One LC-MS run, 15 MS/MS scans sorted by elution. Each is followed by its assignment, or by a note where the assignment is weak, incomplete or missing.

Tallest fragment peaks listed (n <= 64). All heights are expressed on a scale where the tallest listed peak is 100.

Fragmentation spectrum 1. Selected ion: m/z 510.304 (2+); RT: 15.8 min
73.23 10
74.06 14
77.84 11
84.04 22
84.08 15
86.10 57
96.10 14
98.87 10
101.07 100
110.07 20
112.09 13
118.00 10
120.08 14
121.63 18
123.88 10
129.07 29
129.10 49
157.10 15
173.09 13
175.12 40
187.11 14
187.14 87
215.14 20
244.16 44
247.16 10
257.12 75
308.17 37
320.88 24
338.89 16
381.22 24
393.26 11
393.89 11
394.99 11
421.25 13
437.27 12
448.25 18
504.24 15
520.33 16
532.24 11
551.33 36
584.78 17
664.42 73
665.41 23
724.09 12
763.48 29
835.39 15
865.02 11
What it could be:
1. GAQVIGIHPK (confidence 99%)
Modified residues: none; Formula: C46H78N14O12; Theoretical neutral mass: 1018.5924 Da
Assignments:
mz,ion
244.16,y2+
381.22,y3+
551.33,y5+
664.42,y6+
763.48,y7+
129.07,b2+
257.12,b3+
129.10,y1-H2O+
101.07,a2+
308.17,int(GIH)
84.04,imm(Q-NH3)
84.08,imm(K-NH3)
86.10,imm(L/I)
110.07,imm(H)

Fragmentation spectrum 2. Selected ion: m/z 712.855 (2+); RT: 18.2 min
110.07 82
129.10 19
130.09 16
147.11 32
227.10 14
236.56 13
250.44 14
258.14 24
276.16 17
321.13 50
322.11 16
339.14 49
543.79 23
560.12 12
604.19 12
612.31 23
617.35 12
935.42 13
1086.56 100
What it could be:
1. SNHPEIQETIEK (confidence 90%)
Modified residues: none; Formula: C60H97N17O23; Theoretical neutral mass: 1423.6943 Da
Assignments:
mz,ion
147.11,y1+
276.16,y2+
1086.56,y9+
543.79,y9++
612.31,y10++
339.14,b3+
935.42,b8+
129.10,y1-H2O+
130.09,y1-NH3+
258.14,y2-H2O+
321.13,b3-H2O+
322.11,b3-NH3+
227.10,int(PE)
110.07,imm(H)

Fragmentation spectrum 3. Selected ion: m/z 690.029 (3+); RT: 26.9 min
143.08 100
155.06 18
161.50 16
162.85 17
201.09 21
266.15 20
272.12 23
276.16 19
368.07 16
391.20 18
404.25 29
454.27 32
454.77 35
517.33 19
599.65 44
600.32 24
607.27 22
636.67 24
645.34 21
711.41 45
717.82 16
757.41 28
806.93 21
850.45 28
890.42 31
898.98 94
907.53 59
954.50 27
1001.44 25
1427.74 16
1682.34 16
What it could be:
1. AAEPSVSFKEDPVGHIKEK (confidence 99%)
Modified residues: none; Formula: C92H146N24O30; Theoretical neutral mass: 2067.0637 Da
Assignments:
mz,ion
404.25,y3+
517.33,y4+
711.41,y6+
907.53,y8+
454.27,y8++
757.41,y13++
806.93,y14++
850.45,y15++
898.98,y16++
599.65,y16+++
143.08,b2+
272.12,b3+
954.50,y17-H2O++
201.09,int(AE)
454.77,y8++ iso1

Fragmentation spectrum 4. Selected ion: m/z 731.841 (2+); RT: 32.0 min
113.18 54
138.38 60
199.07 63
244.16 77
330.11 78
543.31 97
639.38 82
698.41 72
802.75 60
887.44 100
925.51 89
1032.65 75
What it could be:
1. ESMDIDQTPTTPK (confidence 90%)
Modified residues: none; Formula: C60H99N15O25S; Theoretical neutral mass: 1461.6657 Da
Assignments:
mz,ion
244.16,y2+
543.31,y5+
887.44,y8+
199.07,b2-H2O+
330.11,b3-H2O+

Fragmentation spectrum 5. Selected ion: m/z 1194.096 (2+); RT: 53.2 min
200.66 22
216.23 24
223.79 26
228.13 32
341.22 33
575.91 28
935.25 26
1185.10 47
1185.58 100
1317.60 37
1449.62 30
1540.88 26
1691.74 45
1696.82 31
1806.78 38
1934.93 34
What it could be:
1. QVILKDTSNASSFGFDVTSSQR (confidence 60%)
Assignments:
mz,ion
1317.60,y12+
228.13,b2+
341.22,b3+
1185.10,parent-H2O++
1185.58,parent-NH3++

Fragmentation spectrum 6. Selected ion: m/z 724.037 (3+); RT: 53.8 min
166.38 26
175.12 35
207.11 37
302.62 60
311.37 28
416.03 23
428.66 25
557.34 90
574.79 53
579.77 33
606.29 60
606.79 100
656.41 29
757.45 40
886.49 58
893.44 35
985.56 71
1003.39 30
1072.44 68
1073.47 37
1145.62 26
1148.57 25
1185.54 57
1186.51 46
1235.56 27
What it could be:
1. GDVLGHEFC(cam)GIVETVGPGAKK (confidence 90%)
Modified residues: carbamidomethylation on C9; Formula: C95H152N26O30S; Theoretical neutral mass: 2169.0888 Da
Assignments:
mz,ion
557.34,y6+
656.41,y7+
757.45,y8+
886.49,y9+
985.56,y10+
893.44,y17++
1072.44,b10+
1185.54,b11+

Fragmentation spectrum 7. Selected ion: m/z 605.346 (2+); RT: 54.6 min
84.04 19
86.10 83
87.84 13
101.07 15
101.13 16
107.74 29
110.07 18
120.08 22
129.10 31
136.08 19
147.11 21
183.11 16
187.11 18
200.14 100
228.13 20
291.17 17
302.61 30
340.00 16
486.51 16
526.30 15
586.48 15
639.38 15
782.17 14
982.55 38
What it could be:
1. NIETILHELK (confidence 90%)
Modified residues: none; Formula: C54H92N14O17; Theoretical neutral mass: 1208.6765 Da
Assignments:
mz,ion
147.11,y1+
526.30,y4+
639.38,y5+
982.55,y8+
228.13,b2+
129.10,y1-H2O+
200.14,a2+
84.04,imm(E-H2O)
86.10,imm(L/I)
110.07,imm(H)

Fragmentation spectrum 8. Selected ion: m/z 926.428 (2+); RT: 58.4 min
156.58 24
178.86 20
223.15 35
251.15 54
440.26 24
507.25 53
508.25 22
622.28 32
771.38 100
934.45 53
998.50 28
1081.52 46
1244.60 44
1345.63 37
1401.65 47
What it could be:
1. YTGGQTYFYPGWNAAR (confidence 90%)
Modified residues: none; Formula: C87H114N22O24; Theoretical neutral mass: 1850.8376 Da
Assignments:
mz,ion
771.38,y7+
934.45,y8+
1081.52,y9+
1345.63,y11+

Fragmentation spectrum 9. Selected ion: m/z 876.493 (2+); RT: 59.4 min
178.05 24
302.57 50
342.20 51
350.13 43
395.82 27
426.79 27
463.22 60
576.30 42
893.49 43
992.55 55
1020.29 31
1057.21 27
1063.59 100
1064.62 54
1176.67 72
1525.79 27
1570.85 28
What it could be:
1. LLDYAIAVETVTTSKK (confidence 90%)
Modified residues: none; Formula: C79H134N18O26; Theoretical neutral mass: 1750.9717 Da
Assignments:
mz,ion
893.49,y8+
992.55,y9+
1063.59,y10+
1176.67,y11+
1525.79,y14+
342.20,b3+
576.30,b5+
350.13,int(DYA)

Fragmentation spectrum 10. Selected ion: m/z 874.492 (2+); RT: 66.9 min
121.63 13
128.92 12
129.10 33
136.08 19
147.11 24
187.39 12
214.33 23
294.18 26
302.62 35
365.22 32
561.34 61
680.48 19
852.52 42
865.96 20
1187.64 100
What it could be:
1. RIAIIIGDGYDPVAFK (confidence 90%)
Modified residues: none; Formula: C82H130N20O22; Theoretical neutral mass: 1746.9669 Da
Assignments:
mz,ion
147.11,y1+
294.18,y2+
365.22,y3+
561.34,y5+
680.48,b6+
852.52,b8+
1187.64,b11+
129.10,y1-H2O+
136.08,imm(Y)

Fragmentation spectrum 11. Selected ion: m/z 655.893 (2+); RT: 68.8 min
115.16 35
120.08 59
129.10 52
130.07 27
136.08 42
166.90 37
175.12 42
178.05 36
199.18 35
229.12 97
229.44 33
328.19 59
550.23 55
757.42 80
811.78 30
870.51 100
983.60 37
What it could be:
1. IDVLLNNAGILR (confidence 90%)
Modified residues: none; Formula: C58H103N17O17; Theoretical neutral mass: 1309.7718 Da
Assignments:
mz,ion
175.12,y1+
757.42,y7+
870.51,y8+
983.60,y9+
229.12,b2+
328.19,b3+

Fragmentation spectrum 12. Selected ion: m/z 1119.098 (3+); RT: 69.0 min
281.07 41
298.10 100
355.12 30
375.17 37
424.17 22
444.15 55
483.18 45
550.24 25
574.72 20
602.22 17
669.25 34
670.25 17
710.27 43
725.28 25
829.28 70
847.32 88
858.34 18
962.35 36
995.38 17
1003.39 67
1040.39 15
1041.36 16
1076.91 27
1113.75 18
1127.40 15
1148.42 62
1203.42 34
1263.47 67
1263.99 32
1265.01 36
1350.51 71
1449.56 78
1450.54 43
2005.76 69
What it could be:
1. C(cam)HGQWC(cam)PNYFPGC(cam)EIWDWDHC(cam)TC(cam)GGR (confidence 99%)
Modified residues: carbamidomethylation on C1, carbamidomethylation on C6, carbamidomethylation on C13, carbamidomethylation on C21 and carbamidomethylation on C23; Formula: C144H191N43O42S5; Theoretical neutral mass: 3354.2735 Da
Assignments:
mz,ion
550.24,y5+
710.27,y6+
847.32,y7+
424.17,y7++
962.35,y8+
1148.42,y9+
574.72,y9++
1263.47,y10+
1449.56,y11+
725.28,y11++
2005.76,y16+
1003.39,y16++
1076.91,y17++
1263.99,y20++
298.10,b2+
355.12,b3+
483.18,b4+
669.25,b5+
829.28,b6+
1040.39,b8+
602.22,b9++
1350.51,b10+
375.17,int(PNY)
444.15,int(PGC(cam)E)

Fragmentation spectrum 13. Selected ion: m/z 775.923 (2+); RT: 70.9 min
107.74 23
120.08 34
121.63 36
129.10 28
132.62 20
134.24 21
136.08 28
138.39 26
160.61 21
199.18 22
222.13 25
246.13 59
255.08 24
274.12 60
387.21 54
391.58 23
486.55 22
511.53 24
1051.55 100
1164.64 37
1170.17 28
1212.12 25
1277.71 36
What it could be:
1. C(cam)LLLGAGTLGSYVAR (confidence 60%)
Assignments:
mz,ion
1051.55,y11+
1164.64,y12+
1277.71,y13+
274.12,b2+
387.21,b3+
246.13,a2+
136.08,imm(Y)

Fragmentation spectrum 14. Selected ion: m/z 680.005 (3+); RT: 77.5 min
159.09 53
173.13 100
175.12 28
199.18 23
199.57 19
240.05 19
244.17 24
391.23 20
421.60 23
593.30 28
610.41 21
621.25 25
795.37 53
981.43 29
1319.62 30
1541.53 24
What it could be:
1. SINEKFPQLWSDLMSSR (confidence 90%)
Modified residues: none; Formula: C90H140N24O28S; Theoretical neutral mass: 2036.9990 Da
Assignments:
mz,ion
175.12,y1+
593.30,y5+
795.37,y7+
981.43,y8+
1319.62,y11+
173.13,a2+
159.09,imm(W)

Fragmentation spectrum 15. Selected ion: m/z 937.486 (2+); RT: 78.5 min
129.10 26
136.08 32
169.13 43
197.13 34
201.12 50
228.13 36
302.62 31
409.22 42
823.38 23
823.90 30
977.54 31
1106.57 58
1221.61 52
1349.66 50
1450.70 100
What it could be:
1. LNPVTQDEDLNLIFSR (confidence 90%)
Modified residues: none; Formula: C82H132N22O28; Theoretical neutral mass: 1872.9581 Da
Assignments:
mz,ion
409.22,y3+
977.54,y8+
1106.57,y9+
1221.61,y10+
1349.66,y11+
1450.70,y12+
823.90,y14++
228.13,b2+
169.13,int(PV-CO)
197.13,int(PV)
201.12,int(VT)

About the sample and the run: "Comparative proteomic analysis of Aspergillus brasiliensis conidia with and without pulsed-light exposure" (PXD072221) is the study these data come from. Species of origin: Aspergillus brasiliensis CBS 101740. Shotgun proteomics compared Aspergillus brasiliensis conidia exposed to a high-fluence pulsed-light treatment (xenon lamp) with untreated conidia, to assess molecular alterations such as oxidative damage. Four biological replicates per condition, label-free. Proteolysis: trypsin. Which instrument? Q Exactive HF.